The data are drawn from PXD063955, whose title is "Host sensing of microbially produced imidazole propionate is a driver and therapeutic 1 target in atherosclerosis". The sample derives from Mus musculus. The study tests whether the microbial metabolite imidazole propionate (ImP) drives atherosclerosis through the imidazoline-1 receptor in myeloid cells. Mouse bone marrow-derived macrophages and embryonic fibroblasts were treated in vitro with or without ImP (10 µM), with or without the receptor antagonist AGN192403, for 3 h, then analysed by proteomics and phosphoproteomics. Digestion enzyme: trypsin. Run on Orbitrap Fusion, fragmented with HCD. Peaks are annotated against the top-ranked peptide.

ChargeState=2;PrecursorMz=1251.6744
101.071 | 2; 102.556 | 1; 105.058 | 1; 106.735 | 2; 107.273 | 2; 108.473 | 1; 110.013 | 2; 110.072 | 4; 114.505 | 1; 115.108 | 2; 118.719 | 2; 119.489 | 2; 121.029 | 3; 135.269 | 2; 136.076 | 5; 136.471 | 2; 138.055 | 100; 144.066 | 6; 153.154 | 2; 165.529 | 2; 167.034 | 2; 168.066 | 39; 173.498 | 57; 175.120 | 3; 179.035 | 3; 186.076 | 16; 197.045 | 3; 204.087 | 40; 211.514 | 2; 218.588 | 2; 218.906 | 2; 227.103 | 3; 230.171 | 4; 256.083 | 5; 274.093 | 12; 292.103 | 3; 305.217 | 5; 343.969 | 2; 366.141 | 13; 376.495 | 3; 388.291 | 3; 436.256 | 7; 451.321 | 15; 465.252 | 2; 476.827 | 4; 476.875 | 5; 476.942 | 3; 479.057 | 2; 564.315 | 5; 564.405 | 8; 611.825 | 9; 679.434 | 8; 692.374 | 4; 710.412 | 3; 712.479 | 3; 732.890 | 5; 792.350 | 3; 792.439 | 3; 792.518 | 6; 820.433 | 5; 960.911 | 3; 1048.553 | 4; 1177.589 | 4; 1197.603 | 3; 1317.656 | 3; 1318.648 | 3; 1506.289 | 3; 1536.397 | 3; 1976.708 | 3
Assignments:
y1	451.321
y2	564.405
y3	679.434
b1	436.256
y4	792.518
b2	564.315
immonium Y	136.076
b4	820.433
tag ion	305.217
b3	692.374
b6	1048.553
b7	1177.589
a4	792.439
immonium Q	101.071
Proposed sequence: (tmtpro)-MQQQLDEYQELLDIK(tmtpro), very likely, 90%
Modified residues: a TMTpro tag on the N-terminus and a TMTpro tag on K15 | Precursor mass error: +0.4 ppm | Bond coverage: 10 of 14 | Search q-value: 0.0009 | Source protein: Prelamin-A/C (Lmna, P48678) | Position in protein: 352-366 | Residues whose order the peaks leave open: L5-D6, Y8-L11